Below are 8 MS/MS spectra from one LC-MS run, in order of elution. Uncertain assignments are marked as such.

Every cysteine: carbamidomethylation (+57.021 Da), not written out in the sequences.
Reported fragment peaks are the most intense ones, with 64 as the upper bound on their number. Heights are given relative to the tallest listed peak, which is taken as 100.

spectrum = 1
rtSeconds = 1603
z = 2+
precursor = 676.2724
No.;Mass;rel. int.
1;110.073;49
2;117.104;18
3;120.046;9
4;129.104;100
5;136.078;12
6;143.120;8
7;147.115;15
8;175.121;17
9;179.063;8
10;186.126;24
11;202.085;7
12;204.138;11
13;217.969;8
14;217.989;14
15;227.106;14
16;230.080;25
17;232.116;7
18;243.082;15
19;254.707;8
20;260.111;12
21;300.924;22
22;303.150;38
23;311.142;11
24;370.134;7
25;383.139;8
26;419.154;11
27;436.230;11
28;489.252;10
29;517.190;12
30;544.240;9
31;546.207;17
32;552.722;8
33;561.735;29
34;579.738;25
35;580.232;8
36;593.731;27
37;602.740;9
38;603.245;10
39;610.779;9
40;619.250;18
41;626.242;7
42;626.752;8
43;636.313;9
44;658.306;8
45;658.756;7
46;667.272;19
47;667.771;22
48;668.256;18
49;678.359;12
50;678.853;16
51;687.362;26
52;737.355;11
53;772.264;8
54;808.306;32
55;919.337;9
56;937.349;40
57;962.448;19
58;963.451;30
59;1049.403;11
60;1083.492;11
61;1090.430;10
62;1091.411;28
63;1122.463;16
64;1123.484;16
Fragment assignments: -
Best candidate: none found

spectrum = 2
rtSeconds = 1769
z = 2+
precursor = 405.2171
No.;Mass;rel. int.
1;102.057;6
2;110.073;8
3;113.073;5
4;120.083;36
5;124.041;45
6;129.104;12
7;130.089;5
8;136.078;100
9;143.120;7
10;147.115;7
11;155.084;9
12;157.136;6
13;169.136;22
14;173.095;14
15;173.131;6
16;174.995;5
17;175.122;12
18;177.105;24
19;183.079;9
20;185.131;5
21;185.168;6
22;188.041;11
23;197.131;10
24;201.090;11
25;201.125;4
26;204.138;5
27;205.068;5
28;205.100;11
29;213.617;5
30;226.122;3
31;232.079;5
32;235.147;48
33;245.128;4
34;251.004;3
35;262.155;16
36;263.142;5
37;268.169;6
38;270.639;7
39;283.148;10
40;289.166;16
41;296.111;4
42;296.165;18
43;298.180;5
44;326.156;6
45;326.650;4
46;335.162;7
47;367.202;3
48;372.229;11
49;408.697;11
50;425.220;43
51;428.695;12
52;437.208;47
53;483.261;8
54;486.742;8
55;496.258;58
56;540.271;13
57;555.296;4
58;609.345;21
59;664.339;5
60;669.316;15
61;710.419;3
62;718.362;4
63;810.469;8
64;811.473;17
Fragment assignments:
  102.057 a1
  136.078 immonium Y
  173.095 a2
  175.122 y1
  183.079 b2-H2O
  201.090 b2
  245.128 y2-NH3
  262.155 y2
  296.165 b3-H2O
  367.202 b4-H2O
  425.220 y3
  496.258 y4
  609.345 y5
Best candidate: EALAYSR - probable
Calculated monoisotopic mass: 808.4079 Da
Error: +14.5 ppm
Residues whose order the peaks leave open: E1-A2

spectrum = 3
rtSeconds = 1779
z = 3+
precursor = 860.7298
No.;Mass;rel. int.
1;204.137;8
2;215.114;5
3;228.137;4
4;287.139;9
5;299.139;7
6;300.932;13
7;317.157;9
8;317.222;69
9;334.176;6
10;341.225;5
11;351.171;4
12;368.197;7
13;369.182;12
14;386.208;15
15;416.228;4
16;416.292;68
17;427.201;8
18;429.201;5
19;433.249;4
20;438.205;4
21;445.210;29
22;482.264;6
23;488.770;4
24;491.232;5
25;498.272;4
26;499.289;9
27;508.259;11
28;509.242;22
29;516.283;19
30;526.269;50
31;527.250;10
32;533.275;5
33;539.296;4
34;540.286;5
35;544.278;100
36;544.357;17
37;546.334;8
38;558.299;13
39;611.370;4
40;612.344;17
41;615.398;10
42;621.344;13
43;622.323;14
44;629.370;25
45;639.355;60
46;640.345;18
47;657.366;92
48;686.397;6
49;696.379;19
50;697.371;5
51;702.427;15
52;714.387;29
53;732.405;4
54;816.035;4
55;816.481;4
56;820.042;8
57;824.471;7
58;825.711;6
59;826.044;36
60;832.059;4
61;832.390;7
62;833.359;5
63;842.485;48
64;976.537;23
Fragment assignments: -
Best candidate: unassigned

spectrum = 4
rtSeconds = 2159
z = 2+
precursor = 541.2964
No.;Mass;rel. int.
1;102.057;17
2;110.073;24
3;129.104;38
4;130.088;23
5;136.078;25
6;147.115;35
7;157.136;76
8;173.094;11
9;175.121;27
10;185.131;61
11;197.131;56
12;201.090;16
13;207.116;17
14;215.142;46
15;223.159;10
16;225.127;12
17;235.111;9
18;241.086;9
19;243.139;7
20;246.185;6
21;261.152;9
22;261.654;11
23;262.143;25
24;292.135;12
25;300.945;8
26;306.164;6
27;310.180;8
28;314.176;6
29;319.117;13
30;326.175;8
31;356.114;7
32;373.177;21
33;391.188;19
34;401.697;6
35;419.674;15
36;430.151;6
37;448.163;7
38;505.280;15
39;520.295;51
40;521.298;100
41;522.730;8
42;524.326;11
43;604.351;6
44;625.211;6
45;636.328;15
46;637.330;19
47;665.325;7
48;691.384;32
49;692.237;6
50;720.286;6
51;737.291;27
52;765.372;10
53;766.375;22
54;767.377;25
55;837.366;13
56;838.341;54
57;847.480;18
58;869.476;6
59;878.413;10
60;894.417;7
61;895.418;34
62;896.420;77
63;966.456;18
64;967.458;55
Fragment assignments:
  136.078 immonium Y
  175.121 y1
  207.116 a2
  235.111 b2
  292.135 b3
  505.280 y5
  604.351 y6
  691.384 y7
  847.480 y9
Best candidate: YAGVSVGSVSR - probable
Calculated monoisotopic mass: 1080.5564 Da
Error: +20.2 ppm
Residues whose order the peaks leave open: Y1-A2, G7-S10

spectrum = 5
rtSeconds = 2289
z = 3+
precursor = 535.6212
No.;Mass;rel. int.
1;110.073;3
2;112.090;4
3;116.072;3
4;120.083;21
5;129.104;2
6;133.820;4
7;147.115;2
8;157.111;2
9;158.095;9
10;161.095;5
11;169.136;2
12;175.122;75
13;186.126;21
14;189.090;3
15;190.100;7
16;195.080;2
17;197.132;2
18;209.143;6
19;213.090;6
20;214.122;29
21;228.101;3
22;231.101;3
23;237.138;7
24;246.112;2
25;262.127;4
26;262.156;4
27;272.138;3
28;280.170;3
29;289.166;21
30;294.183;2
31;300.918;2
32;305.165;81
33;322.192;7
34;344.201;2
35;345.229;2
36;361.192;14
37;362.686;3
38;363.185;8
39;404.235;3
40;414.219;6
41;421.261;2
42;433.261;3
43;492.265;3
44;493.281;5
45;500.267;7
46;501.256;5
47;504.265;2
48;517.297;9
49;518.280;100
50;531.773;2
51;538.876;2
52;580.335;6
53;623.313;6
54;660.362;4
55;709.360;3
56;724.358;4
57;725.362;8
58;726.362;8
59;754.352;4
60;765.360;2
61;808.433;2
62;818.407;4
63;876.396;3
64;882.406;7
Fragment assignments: -
Best candidate: no peptide assigned

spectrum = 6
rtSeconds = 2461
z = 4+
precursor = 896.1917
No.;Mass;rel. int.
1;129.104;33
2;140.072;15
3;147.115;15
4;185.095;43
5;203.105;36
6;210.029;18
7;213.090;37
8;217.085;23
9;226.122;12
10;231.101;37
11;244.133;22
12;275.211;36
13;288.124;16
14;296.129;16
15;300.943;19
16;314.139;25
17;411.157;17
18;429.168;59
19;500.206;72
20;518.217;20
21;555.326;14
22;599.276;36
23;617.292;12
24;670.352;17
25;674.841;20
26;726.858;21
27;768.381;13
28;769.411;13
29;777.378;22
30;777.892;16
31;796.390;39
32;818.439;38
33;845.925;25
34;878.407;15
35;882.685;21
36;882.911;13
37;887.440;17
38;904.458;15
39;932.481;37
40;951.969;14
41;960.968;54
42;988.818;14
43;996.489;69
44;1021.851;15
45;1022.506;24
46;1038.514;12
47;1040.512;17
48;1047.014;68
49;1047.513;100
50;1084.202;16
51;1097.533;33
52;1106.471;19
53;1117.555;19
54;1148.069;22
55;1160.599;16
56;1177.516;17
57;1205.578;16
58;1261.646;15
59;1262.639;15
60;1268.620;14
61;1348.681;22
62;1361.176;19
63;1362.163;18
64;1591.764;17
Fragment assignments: -
Best candidate: unassigned

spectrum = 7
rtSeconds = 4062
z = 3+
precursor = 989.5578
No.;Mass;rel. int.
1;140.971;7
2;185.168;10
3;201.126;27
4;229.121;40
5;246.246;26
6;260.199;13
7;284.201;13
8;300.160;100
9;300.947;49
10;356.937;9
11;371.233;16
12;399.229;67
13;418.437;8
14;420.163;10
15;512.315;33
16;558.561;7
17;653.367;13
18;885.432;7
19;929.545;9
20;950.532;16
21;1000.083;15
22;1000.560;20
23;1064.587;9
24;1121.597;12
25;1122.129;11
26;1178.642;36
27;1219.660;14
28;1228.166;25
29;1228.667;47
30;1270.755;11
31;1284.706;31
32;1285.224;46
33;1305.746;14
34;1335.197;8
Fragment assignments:
  201.126 a2
  229.121 b2
  260.199 y2
  284.201 IAV internal
  300.160 b3
  371.233 a4
  399.229 b4
  512.315 b5
  929.545 y9
  950.532 y18++
  1000.083 y19++
  1064.587 y20++
  1121.597 y21++
  1178.642 y22++
  1219.660 y23-NH3++
  1228.166 y23++
  1228.667 y23++ isotope
  1270.755 y12
  1284.706 y24++
Best candidate: DIAVLVNNEVTNATLEDIIKENAGGLLK - probable
Calculated monoisotopic mass: 2965.5972 Da
Error: +18.3 ppm
Residues whose order the peaks leave open: D1-I2, T11-E16, D17-I19, K20-L26, L27-K28

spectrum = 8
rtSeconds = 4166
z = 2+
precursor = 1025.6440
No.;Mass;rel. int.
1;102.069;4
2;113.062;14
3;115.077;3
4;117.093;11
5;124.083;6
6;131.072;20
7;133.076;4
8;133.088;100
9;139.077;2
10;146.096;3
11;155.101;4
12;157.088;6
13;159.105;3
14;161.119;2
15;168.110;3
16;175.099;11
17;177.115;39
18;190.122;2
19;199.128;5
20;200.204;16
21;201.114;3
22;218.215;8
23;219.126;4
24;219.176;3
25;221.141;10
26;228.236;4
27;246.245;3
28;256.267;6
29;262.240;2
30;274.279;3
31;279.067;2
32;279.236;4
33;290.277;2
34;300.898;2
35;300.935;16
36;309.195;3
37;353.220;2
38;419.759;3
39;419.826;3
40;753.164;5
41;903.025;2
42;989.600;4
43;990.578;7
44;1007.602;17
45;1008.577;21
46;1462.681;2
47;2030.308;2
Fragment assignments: -
Best candidate: no confident match

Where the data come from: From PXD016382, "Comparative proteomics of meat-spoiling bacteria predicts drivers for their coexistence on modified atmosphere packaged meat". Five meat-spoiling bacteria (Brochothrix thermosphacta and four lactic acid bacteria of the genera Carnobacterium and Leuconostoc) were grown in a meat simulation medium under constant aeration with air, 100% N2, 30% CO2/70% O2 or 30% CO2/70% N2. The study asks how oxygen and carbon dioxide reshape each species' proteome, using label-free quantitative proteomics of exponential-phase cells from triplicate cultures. Recorded for this sample: material: bacterial cells; medium: meat simulation medium; time: exponential growth phase. Protein digestion was performed with trypsin. Instrument = Q Exactive HF-X; fragmentation = HCD.